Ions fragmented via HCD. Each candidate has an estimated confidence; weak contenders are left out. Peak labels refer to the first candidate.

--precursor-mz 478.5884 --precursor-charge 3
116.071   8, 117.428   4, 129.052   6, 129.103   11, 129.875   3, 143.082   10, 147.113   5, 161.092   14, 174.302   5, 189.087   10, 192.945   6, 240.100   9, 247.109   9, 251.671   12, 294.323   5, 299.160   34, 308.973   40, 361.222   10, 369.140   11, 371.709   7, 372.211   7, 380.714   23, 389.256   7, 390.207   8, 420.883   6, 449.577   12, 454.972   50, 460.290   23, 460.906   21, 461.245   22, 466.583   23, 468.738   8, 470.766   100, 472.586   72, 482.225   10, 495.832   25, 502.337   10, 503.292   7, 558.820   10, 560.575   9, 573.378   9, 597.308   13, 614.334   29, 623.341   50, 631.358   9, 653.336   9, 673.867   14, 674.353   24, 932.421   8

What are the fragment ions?
147.11 -> y1+ +K | 389.26 -> y3+ +KN | 502.34 -> y4+ +L | 251.67 -> y4++ | 380.71 -> y6++ +EE | 558.82 -> y9++ +KLD | 623.34 -> y10++ +E | 673.87 -> y11++ +T | 449.58 -> y11+++ | 189.09 -> b2+ +ST | 932.42 -> b8+ | 129.10 -> y1-H2O+ | 371.71 -> y6-H2O++ | 614.33 -> y10-H2O++ | 161.09 -> a2+ | 472.59 -> parent-H2O+++

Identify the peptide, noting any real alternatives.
{"STEKLDEELKNK": "99%"}